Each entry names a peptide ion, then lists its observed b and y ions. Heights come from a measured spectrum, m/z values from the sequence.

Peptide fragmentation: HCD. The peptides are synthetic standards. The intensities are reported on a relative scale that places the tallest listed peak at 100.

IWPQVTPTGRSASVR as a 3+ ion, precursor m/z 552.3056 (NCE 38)
175.119 = 28.3 <y1>
300.171 = 5.9 <b2>
465.759 = 14.5 <y9^2>
516.283 = 16.6 <y10^2>
519.289 = 4.9 <y5>
565.817 = 38.1 <y11^2>
612.330 = 2.3 <b11^2>
629.847 = 33.4 <y12^2>
647.849 = 2.6 <b12^2>
678.373 = 100.0 <y13^2>
771.413 = 4.7 <y14^2>

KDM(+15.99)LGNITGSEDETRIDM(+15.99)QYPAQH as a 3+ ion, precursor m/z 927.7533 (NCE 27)
156.077 = 100.0 <y1>
244.129 = 5.9 <b2>
284.135 = 10.1 <y2>
355.172 = 5.4 <y3>
452.225 = 51.8 <y4>
503.208 = 4.0 <y8^2>
504.249 = 8.1 <b4>
561.270 = 3.1 <b5>
615.289 = 9.9 <y5>
675.313 = 4.0 <b6>
688.325 = 7.1 <y11^2>
743.347 = 4.8 <y6>
752.846 = 10.0 <y12^2>
788.397 = 8.9 <b7>
889.445 = 4.9 <b8>
890.383 = 8.4 <y7>
918.397 = 31.2 <y15^2>
946.439 = 15.8 <b17^2>
946.466 = 15.8 <b9>
946.908 = 21.1 <y16^2>
997.431 = 23.1 <y17^2>
1053.974 = 11.0 <y18^2>
1083.986 = 14.3 <b19^2>
1110.995 = 4.7 <y19^2>
1139.506 = 14.0 <y20^2>
1165.517 = 30.9 <b20^2>
1196.048 = 4.5 <y21^2>
1214.044 = 3.6 <b21^2>
1249.562 = 16.1 <b22^2>
1313.592 = 21.0 <b23^2>
1327.079 = 4.4 <y23^2>

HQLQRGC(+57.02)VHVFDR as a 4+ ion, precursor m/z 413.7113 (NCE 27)
175.119 = 25.0 <y1>
219.111 = 1.2 <y3^2>
266.125 = 13.0 <b2>
268.645 = 10.4 <y4^2>
290.146 = 8.8 <y2>
337.174 = 11.7 <y5^2>
360.699 = 1.4 <b6^2>
372.854 = 34.0 <b9^3>
379.209 = 3.1 <b3>
386.709 = 1.2 <y6^2>
405.877 = 7.7 <b10^3>
425.212 = 1.6 <y10^3>
437.214 = 100.0 <y3>
440.714 = 27.9 <b7^2>
462.907 = 25.4 <y11^3>
466.724 = 1.3 <y7^2>
490.248 = 42.8 <b8^2>
493.242 = 7.7 <b12^3>
495.235 = 6.0 <y8^2>
505.593 = 39.2 <y12^3>
507.267 = 23.9 <b4>
536.283 = 73.4 <y4>
558.778 = 54.1 <b9^2>
637.315 = 3.8 <y10^2>
673.342 = 9.9 <y5>
880.421 = 1.6 <b7>
979.489 = 11.7 <b8>

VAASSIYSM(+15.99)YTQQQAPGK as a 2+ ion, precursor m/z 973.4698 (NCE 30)
147.113 = 8.0 <y1>
171.113 = 11.4 <b2>
204.134 = 14.1 <y2>
242.150 = 14.4 <b3>
301.187 = 100.0 <y3>
372.224 = 27.5 <y4>
500.283 = 10.1 <y5>
529.298 = 9.6 <b6>
857.448 = 11.5 <y8>
1020.511 = 11.9 <y9>
1167.546 = 9.4 <y10>
1190.540 = 10.8 <b11>
1254.578 = 25.8 <y11>
1417.642 = 28.7 <y12>

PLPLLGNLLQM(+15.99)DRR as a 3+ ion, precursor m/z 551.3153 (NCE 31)
166.114 = 4.0 <y2^2>
175.119 = 3.4 <y1>
211.144 = 25.6 <b2>
308.197 = 1.0 <b3>
331.220 = 11.1 <y2>
417.716 = 0.2 <y6^2>
421.281 = 0.8 <b4>
474.258 = 0.4 <y7^2>
531.280 = 0.8 <y8^2>
534.365 = 0.3 <b5>
559.790 = 12.5 <y9^2>
616.332 = 33.8 <y10^2>
672.874 = 17.4 <y11^2>
721.401 = 100.0 <y12^2>
777.943 = 4.1 <y13^2>

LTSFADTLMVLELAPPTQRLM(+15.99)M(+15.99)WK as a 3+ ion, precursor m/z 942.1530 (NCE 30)
147.113 = 12.9 <y1>
215.139 = 40.6 <b2>
635.304 = 13.1 <b6>
660.334 = 63.5 <y10^2>
695.852 = 13.0 <y11^2>
752.394 = 14.1 <y12^2>
816.915 = 10.7 <y13^2>
873.458 = 45.9 <y14^2>
922.992 = 20.6 <y15^2>
988.512 = 27.2 <y16^2>
1045.054 = 18.1 <y17^2>
1188.610 = 31.0 <y20^2>
1305.660 = 24.6 <y22^2>
1319.660 = 100.0 <y10>
1321.671 = 26.8 <b12>
1390.697 = 20.7 <y11>

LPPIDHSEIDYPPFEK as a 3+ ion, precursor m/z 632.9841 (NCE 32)
147.113 = 26.5 <y1>
211.144 = 61.5 <b2>
276.155 = 13.2 <y2>
309.168 = 10.7 <y5^2>
337.187 = 5.7 <b6^2>
520.277 = 31.7 <y4>
617.329 = 94.5 <y5>
681.322 = 13.1 <y11^2>
738.836 = 20.3 <y12^2>
780.393 = 43.6 <y6>
843.904 = 100.0 <y14^2>
895.420 = 18.6 <y7>
1008.504 = 9.6 <y8>
1117.552 = 7.2 <b10>
1224.578 = 16.4 <y10>

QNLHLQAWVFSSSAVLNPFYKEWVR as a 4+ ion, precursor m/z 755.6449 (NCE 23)
175.119 = 5.9 <y1>
403.219 = 6.0 <b7^2>
496.259 = 33.5 <b8^2>
545.793 = 33.3 <b9^2>
619.327 = 21.6 <b10^2>
619.819 = 17.0 <y9^2>
644.000 = 8.8 <y16^3>
662.844 = 11.1 <b11^2>
676.362 = 26.8 <y10^2>
706.359 = 5.4 <b12^2>
725.896 = 21.0 <y11^2>
734.394 = 10.7 <b6>
761.414 = 29.2 <y12^2>
804.930 = 26.5 <y13^2>
805.432 = 56.2 <b7>
848.446 = 43.7 <y14^2>
891.470 = 8.9 <b16^2>
891.962 = 70.5 <y15^2>
965.497 = 100.0 <y16^2>
991.511 = 28.0 <b8>
997.018 = 6.0 <b18^2>
1015.031 = 15.3 <y17^2>
1090.579 = 22.2 <b9>
1124.589 = 7.3 <y8>

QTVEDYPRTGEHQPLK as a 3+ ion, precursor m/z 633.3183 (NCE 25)
147.113 = 5.8 <y1>
230.114 = 8.2 <b2>
357.250 = 12.2 <y3>
581.820 = 37.0 <y10^2>
663.352 = 57.9 <y11^2>
720.865 = 62.8 <y12^2>
771.353 = 1.8 <b13^2>
785.386 = 100.0 <y13^2>
834.921 = 70.4 <y14^2>
876.421 = 2.2 <b15^2>
885.444 = 15.4 <y15^2>

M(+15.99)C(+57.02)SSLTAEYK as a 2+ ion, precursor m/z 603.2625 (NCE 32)
147.113 = 37.2 <y1>
308.073 = 62.2 <b2>
310.176 = 97.7 <y2>
395.105 = 14.7 <b3>
406.213 = 1.2 <y7^2>
439.219 = 26.2 <y3>
482.137 = 4.8 <b4>
510.256 = 43.5 <y4>
529.745 = 1.8 <y9^2>
595.221 = 1.2 <b5>
611.304 = 72.7 <y5>
696.269 = 1.2 <b6>
724.388 = 34.6 <y6>
767.306 = 1.2 <b7>
811.420 = 60.2 <y7>
898.452 = 100.0 <y8>
1058.482 = 30.5 <y9>

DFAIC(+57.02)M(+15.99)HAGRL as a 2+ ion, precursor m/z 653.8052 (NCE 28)
132.102 = 3.5 <y1>
263.103 = 62.1 <b2>
288.203 = 4.6 <y2>
334.140 = 100.0 <b3>
345.224 = 27.1 <y3>
350.682 = 1.9 <y6^2>
416.262 = 29.5 <y4>
430.697 = 27.1 <y7^2>
447.224 = 14.5 <b4>
487.239 = 42.4 <y8^2>
522.758 = 55.3 <y9^2>
553.320 = 27.3 <y5>
588.258 = 22.6 <b10^2>
596.292 = 27.1 <y10^2>
700.356 = 20.8 <y6>
754.290 = 2.0 <b6>
860.387 = 75.7 <y7>
891.349 = 4.0 <b7>
962.386 = 5.4 <b8>
973.471 = 25.5 <y8>
1044.508 = 16.6 <y9>

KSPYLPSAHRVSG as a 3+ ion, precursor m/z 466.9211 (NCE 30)
157.097 = 5.4 <b3^2>
163.071 = 1.8 <y2>
216.134 = 10.4 <b2>
278.154 = 10.4 <y5^2>
295.171 = 0.6 <b5^2>
313.187 = 1.0 <b3>
313.672 = 4.6 <y6^2>
343.697 = 1.3 <b6^2>
357.188 = 3.5 <y7^2>
387.213 = 0.4 <b7^2>
405.714 = 63.3 <y8^2>
418.241 = 7.4 <y4>
462.257 = 20.8 <y9^2>
476.250 = 12.8 <b4>
543.788 = 6.3 <y10^2>
555.300 = 20.2 <y5>
569.312 = 1.1 <b10^2>
589.334 = 14.5 <b5>
592.315 = 32.7 <y11^2>
626.337 = 15.2 <y6>
635.831 = 14.3 <y12^2>
713.369 = 26.6 <y7>
773.419 = 1.5 <b7>
810.422 = 100.0 <y8>
844.456 = 1.1 <b8>
923.506 = 10.6 <y9>
1086.569 = 3.8 <y10>

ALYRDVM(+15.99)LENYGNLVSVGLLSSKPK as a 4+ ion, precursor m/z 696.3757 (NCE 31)
147.113 = 22.1 <y1>
185.128 = 41.7 <b2>
244.166 = 51.1 <y2>
359.698 = 16.4 <b6^2>
372.261 = 5.9 <y3>
433.215 = 75.3 <b7^2>
459.293 = 11.9 <y4>
464.795 = 7.7 <y9^2>
489.758 = 22.0 <b8^2>
504.293 = 10.2 <b4>
508.311 = 13.8 <y10^2>
546.325 = 51.2 <y5>
554.279 = 14.7 <b9^2>
557.845 = 17.7 <y11^2>
611.300 = 14.8 <b10^2>
614.387 = 7.5 <y12^2>
619.320 = 24.3 <b5>
659.409 = 32.4 <y6>
671.409 = 6.9 <y13^2>
692.832 = 23.6 <b11^2>
699.919 = 73.7 <y14^2>
718.388 = 56.9 <b6>
781.451 = 44.8 <y15^2>
812.437 = 9.3 <y22^3>
829.514 = 84.6 <y8>
834.906 = 17.1 <b14^2>
838.473 = 89.3 <y16^2>
865.424 = 100.0 <b7>
866.791 = 13.6 <y23^3>
902.994 = 23.2 <y17^2>
928.583 = 24.0 <y9>
959.536 = 22.2 <y18^2>
978.508 = 35.1 <b8>
1015.615 = 92.5 <y10>
1107.550 = 14.8 <b9>
1114.683 = 33.4 <y11>
1221.593 = 13.2 <b10>
1398.832 = 6.4 <y14>

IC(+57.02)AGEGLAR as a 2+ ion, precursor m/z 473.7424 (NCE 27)
175.119 = 2.9 <y1>
246.156 = 2.5 <y2>
274.122 = 29.4 <b2>
345.159 = 5.1 <b3>
359.240 = 0.9 <y3>
402.181 = 0.7 <b4>
416.262 = 12.4 <y4>
417.200 = 30.4 <y8^2>
531.223 = 0.6 <b5>
545.304 = 4.3 <y5>
588.245 = 0.4 <b6>
602.326 = 35.1 <y6>
673.363 = 100.0 <y7>
772.366 = 0.3 <b8>
833.393 = 31.9 <y8>